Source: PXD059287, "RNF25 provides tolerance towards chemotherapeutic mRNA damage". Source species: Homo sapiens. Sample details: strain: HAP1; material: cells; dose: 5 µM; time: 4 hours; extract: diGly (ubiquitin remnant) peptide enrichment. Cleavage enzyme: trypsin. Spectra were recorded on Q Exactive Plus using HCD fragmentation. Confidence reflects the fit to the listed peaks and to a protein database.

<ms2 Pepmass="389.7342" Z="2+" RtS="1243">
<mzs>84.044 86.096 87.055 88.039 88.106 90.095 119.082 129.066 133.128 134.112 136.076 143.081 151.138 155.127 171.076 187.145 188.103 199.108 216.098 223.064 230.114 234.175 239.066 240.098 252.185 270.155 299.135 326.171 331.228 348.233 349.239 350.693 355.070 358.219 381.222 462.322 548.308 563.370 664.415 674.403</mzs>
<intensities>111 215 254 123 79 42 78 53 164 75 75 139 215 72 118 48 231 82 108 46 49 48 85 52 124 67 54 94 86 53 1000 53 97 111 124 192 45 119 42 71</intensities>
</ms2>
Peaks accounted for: [(151.138, "y1 +K(+4.03)"), (252.185, "y2 +T"), (349.239, "y3 +P"), (462.322, "y4 +I"), (563.370, "y5 +T"), (664.415, "y6 +T"), (216.098, "b2 +NT"), (133.128, "y1-H2O"), (134.112, "y1-NH3"), (234.175, "y2-H2O"), (331.228, "y3-H2O"), (299.135, "b3-H2O"), (87.055, "a1"), (188.103, "a2"), (381.222, "precursor-NH3++"), (199.108, "PT internal"), (86.096, "immonium L/I")]
Call: NTTIPTK(+4.03), probability 99%
Calculated monoisotopic mass: 777.4534 Da
Precursor error: +0.5 ppm
Backbone bonds with an ion: 6 of 6